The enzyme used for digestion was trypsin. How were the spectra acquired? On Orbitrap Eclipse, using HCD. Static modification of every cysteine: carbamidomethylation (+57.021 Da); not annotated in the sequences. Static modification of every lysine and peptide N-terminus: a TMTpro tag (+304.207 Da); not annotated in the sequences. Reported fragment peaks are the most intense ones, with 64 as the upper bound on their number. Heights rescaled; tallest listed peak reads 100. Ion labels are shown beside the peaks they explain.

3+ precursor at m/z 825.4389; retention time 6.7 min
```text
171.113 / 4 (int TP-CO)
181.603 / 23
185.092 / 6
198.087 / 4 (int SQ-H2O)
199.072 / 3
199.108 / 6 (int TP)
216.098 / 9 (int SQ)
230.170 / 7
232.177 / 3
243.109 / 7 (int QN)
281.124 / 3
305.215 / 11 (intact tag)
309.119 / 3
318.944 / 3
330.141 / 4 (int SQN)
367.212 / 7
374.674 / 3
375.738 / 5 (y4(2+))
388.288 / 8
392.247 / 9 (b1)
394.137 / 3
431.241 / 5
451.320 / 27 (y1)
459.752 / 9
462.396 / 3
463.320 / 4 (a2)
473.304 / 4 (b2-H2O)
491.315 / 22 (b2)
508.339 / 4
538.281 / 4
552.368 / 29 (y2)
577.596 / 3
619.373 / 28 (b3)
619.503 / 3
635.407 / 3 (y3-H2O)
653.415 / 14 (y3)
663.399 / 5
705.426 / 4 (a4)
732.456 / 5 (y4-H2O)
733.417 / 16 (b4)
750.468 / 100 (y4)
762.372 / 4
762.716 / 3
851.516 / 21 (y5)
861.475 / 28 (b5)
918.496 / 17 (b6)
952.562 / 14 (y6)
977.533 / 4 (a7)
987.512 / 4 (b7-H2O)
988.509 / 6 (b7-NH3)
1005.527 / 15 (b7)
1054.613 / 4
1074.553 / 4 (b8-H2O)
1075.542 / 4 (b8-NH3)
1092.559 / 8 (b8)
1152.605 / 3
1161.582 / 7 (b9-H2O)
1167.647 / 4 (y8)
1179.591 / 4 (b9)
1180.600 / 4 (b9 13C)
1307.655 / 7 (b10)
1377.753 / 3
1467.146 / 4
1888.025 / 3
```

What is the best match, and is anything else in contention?
- SVQNQGSSSQNTTTPTTK	0.99

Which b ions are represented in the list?
b1, b2, b3, b4, b5, b6, b7, b8, b9 and b10.

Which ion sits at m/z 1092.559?
m/z 1092.559 is due to b8, that is, the first 8 residues (SVQNQGSS), charge 1+.

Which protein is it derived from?
Inverted formin-2 (Inf2, Q0GNC1), residues 364 to 381.